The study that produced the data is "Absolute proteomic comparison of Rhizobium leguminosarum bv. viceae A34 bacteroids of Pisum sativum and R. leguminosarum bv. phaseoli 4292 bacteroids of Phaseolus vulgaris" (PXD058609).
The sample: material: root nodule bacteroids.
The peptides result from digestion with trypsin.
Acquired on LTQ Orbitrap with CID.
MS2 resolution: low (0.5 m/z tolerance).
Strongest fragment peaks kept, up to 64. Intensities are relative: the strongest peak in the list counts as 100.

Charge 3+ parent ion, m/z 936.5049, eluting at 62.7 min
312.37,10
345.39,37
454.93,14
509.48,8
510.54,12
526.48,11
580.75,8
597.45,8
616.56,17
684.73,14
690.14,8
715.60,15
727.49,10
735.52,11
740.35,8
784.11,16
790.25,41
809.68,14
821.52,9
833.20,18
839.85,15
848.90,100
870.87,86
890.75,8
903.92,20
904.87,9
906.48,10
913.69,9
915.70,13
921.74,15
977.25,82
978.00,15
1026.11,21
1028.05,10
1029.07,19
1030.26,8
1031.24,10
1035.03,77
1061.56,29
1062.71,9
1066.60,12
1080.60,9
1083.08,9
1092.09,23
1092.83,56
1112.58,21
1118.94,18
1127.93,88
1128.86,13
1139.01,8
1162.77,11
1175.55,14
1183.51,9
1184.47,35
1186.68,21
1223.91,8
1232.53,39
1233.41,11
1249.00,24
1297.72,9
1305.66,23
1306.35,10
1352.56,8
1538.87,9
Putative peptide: VVLELADDAGEPKQGVSAANKVVGDGIR
P(correct): 0.99
Calculated mass: 2806.4825 Da
Cleavages seen: 13 of 27
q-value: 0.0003
Precursor neutral mass: 2806.493 Da
Annotated peaks:
848.90 y17^2
1127.93 y23^2
870.87 y26^3
977.25 y20^2
1035.03 y21^2
1232.53 b25^2
345.39 y3
1184.47 y24^2
1249.00 y25^2
1092.09 y22^2
1305.66 y26^2
1186.68 y12
1112.58 b11
1118.94 y23-18^2
833.20 y25^3
616.56 y6
839.85 y17-18^2
715.60 y7
526.48 a5
312.37 b3
890.75 b18^2
690.14 y21^3
597.45 a6